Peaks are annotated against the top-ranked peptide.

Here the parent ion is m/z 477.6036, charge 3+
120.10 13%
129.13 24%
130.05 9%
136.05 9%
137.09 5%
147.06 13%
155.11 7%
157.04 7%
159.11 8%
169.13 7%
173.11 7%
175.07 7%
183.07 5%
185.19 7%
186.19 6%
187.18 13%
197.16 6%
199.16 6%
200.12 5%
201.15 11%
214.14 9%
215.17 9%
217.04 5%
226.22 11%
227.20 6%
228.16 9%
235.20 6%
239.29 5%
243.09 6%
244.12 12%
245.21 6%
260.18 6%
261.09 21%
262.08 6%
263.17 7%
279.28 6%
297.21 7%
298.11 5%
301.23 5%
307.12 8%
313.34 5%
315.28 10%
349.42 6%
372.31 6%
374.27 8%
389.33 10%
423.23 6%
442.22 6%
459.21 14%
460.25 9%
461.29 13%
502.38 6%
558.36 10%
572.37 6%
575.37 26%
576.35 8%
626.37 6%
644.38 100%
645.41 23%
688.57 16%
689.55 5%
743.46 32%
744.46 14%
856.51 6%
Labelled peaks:
mz,ion
147.06,y1+
261.09,y2+
374.27,y3+
461.29,y4+
575.37,y5+
688.57,y6+
502.38,y9++
214.14,b2+
644.38,b6+
743.46,b7+
372.31,b7++
856.51,b8+
129.13,y1-H2O+
244.12,y2-NH3+
558.36,y5-NH3+
197.16,b2-NH3+
626.37,b6-H2O+
576.35,y5+ iso1
645.41,b6+ iso1
689.55,y6+ iso1
744.46,b7+ iso1
First choice: GRLTTDVLNSLNK 99%
Elemental formula: C60H107N19O21; Share of listed intensity explained: 53%; Cleavages seen: 9 of 12; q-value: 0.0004; Protein: Protein HflC (hflC, P57630); Protein positions: 145-157

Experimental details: Sample from Buchnera aphidicola str. APS (Acyrthosiphon pisum). Sample details: strain: APS (symbiont of Acyrthosiphon pisum); material: Buchnera cells isolated from pea aphids; host: Acyrthosiphon pisum line LSR1, 4th instar. Digestion: trypsin. Acquisition instrument: Orbitrap Fusion. Low-resolution MS/MS; allow 0.5 m/z on fragment masses.